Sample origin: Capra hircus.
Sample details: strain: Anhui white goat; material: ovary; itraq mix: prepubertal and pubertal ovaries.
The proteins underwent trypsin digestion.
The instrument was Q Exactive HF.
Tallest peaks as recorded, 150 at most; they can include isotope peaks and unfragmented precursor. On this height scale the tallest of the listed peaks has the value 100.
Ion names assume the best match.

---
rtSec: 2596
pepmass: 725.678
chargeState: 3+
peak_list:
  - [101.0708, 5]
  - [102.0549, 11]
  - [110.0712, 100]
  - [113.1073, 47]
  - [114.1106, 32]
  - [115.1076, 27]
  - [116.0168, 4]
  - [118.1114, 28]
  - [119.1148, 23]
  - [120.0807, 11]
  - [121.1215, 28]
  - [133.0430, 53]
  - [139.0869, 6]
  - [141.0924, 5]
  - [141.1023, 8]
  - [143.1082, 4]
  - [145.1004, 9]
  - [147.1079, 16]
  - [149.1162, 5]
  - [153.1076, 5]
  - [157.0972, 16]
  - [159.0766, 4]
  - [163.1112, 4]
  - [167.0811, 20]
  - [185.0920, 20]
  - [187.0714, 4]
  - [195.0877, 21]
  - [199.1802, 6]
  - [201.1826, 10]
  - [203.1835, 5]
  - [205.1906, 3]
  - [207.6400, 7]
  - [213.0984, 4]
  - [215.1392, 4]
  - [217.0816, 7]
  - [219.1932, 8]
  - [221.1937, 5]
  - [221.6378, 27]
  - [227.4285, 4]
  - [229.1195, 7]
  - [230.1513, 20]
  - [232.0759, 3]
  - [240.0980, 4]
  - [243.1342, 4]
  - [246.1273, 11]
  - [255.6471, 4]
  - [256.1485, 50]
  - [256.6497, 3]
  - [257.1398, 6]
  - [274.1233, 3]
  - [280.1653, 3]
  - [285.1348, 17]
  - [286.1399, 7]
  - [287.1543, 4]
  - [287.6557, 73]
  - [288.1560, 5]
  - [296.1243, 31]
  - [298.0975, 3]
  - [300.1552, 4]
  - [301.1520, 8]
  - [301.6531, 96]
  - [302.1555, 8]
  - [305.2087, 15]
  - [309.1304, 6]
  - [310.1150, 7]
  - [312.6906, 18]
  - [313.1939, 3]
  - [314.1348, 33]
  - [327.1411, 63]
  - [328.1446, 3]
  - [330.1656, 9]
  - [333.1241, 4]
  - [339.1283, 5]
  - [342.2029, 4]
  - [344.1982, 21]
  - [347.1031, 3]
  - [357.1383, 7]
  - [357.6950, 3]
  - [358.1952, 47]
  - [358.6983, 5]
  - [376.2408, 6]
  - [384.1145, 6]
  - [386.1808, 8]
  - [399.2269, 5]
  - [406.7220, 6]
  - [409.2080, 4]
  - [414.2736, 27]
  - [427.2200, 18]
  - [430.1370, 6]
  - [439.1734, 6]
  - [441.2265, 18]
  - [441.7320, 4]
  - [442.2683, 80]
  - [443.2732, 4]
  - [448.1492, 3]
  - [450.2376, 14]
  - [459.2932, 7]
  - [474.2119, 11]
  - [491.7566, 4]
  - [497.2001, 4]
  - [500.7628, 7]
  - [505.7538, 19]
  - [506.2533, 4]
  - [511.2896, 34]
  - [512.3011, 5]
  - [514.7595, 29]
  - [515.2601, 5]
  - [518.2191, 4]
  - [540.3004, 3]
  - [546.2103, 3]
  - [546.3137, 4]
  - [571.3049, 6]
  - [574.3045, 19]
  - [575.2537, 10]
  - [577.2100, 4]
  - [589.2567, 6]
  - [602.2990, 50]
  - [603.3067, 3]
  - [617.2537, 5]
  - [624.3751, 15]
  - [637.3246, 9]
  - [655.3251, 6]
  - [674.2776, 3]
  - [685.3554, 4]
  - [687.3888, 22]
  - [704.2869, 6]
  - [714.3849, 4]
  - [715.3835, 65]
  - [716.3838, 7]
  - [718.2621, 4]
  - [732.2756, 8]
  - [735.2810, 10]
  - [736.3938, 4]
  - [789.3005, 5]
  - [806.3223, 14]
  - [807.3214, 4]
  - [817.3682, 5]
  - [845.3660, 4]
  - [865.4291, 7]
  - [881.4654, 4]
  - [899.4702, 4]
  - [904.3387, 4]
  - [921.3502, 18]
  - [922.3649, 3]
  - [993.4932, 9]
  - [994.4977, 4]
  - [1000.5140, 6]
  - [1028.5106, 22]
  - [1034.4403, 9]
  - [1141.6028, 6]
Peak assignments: 327.1411 -> y3 +HGN, 474.2119 -> y4 +F, 575.2537 -> y5 +T, 735.2810 -> y6 +C(cam), 806.3223 -> y7 +A, 921.3502 -> y8 +D, 1034.4403 -> y9 +L, 442.2683 -> b1 +(itraq8)-H, 221.6378 -> b1^2, 602.2990 -> b2 +C(cam), 301.6531 -> b2^2, 715.3835 -> b3 +L, 358.1952 -> b3^2, 406.7220 -> b4^2 +P, 899.4702 -> b5 +S, 450.2376 -> b5^2, 1028.5106 -> b6 +E, 514.7595 -> b6^2, 1141.6028 -> b7 +L, 571.3049 -> b7^2, 685.3554 -> b9^2 +LD, 993.4932 -> b14^2, 309.1304 -> y3-H2O, 310.1150 -> y3-NH3, 718.2621 -> y6-NH3, 789.3005 -> y7-NH3, 881.4654 -> b5-H2O, 441.2265 -> b5-H2O^2, 505.7538 -> b6-H2O^2, 414.2736 -> a1, 574.3045 -> a2, 687.3888 -> a3, 1000.5140 -> a6, 157.0972 -> int PS-CO, 159.0766 -> int DA-CO, 167.0811 -> int PS-H2O, 185.0920 -> int PS, 187.0714 -> int DA, 195.0877 -> int HG, 215.1392 -> int EL-CO, 217.0816 -> int SE, 229.1195 -> int LD, 232.0759 -> int AC(cam), 243.1342 -> int EL, 246.1273 -> int C(cam)L-CO, 257.1398 -> int FH-CO, 274.1233 -> int C(cam)L, 285.1348 -> int FH, 296.1243 -> int PSE-H2O, 300.1552 -> int LDA, 314.1348 -> int PSE, 330.1656 -> int SEL, 333.1241 -> int AC(cam)T, 342.2029 -> int LLD, 347.1031 -> int DAC(cam), 386.1808 -> int TFH, 427.2200 -> int LPSE, 448.1492 -> int DAC(cam)T, 540.3004 -> int PSELL, 546.2103 -> int C(cam)TFH, 655.3251 -> int PSELLD, 102.0549 -> imm E, 110.0712 -> imm H, 133.0430 -> imm C(cam), 113.1073 -> reporter, 114.1106 -> reporter, 115.1076 -> reporter, 118.1114 -> reporter, 119.1148 -> reporter, 121.1215 -> reporter, 286.1399 -> int FH M+1, 302.1555 -> b2^2 M+1, 328.1446 -> y3 M+1, 358.6983 -> b3^2 M+1, 441.7320 -> b5-H2O^2 M+1, 443.2732 -> b1 M+1, 506.2533 -> b6-H2O^2 M+1, 515.2601 -> b6^2 M+1, 603.3067 -> b2 M+1, 716.3838 -> b3 M+1, 807.3214 -> y7 M+1
Suggested sequence: (itraq8)-HC(cam)LPSELLDAC(cam)TFHGN
Chance of being right: 99%
Modifications: an iTRAQ 8-plex tag on the N-terminus, carbamidomethylation on C2 and carbamidomethylation on C11
Chemical formula: C86[13C]7H143N26[15N]O29S2
Theoretical neutral mass: 2174.0192 Da
Cleavages seen: 14 of 15
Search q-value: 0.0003
Source protein: Transferrin-like domain-containing protein (LOC102172488, A0A452EW27)
Protein positions: 688-703
Organism: Capra hircus
Neutral mass: 2174.012 Da
Order not fixed by the main ion series: G15-N16